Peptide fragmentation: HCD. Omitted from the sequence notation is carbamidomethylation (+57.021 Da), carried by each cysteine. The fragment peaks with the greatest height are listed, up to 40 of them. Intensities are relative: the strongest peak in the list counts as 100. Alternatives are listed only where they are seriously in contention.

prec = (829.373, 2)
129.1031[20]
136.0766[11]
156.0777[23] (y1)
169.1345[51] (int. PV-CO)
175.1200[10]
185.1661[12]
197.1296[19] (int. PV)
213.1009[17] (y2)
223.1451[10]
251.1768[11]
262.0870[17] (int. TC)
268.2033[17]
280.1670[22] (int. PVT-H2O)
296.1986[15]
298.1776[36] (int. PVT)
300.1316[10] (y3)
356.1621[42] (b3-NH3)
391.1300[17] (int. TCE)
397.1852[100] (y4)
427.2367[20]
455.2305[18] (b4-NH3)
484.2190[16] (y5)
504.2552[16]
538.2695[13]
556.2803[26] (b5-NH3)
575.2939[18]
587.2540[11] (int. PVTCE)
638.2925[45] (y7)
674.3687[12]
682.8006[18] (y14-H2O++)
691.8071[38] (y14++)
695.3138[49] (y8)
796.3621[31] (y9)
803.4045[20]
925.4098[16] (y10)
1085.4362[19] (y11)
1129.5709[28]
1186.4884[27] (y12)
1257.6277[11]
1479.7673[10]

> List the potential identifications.
QFPVTCETGPGSPSGH
Estimated confidence: very strong

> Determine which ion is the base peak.
m/z 397.1852 is identified as y4, representing the last 4 residues (PSGH), charge 1+.